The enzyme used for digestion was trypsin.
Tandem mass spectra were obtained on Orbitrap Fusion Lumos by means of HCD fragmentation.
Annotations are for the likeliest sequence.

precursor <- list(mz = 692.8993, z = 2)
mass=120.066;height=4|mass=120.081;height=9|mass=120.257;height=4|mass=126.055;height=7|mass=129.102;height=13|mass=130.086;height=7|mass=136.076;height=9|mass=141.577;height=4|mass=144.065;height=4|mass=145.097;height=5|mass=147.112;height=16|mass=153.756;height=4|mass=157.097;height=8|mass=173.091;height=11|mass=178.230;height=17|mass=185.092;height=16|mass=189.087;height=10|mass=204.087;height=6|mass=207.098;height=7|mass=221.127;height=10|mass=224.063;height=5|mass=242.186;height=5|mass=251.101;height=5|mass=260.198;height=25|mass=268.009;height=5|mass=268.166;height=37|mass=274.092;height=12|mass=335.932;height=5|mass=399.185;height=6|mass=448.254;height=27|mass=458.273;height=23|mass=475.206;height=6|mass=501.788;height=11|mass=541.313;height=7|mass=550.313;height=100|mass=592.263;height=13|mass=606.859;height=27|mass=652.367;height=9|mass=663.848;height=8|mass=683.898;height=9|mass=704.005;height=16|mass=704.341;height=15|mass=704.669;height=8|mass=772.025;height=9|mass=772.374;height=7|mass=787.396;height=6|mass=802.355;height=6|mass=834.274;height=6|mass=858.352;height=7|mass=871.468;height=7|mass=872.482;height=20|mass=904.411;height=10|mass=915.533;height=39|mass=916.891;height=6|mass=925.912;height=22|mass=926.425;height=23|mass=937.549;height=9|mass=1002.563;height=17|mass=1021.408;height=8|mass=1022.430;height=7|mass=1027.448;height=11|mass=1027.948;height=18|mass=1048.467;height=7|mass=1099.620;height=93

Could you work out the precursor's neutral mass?
Subtract 1.00728 from the m/z and multiply the result by 2: 1383.784 Da.

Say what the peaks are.
y1 +K = 147.11, y4 +PGF = 448.25, y8 = 915.53, y8 2+ = 458.27, y9 +S = 1002.56, y9 2+ = 501.79, y10 +P = 1099.62, y10 2+ = 550.31, y11 2+ +L = 606.86, b2 +AT = 173.09, b9 = 937.55, y1-H2O = 129.10, y1-NH3 = 130.09, y10-H2O 2+ = 541.31, b3-H2O = 268.17, a2 = 145.10, prec-H2O 2+ = 683.90, internal PS-CO = 157.10, internal PS = 185.09, internal KL = 242.19, internal PSPEKL = 652.37, Imm-F = 120.08

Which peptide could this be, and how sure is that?
* ATLPSPEKLPGFK	99%

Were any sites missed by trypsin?
Cleavage did not occur after K8; the total is 1.

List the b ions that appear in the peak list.
b2 and b9.

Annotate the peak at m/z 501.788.
The peak at m/z 501.788 comes from y9 2+, that is, the last 9 residues (SPEKLPGFK), charge 2+.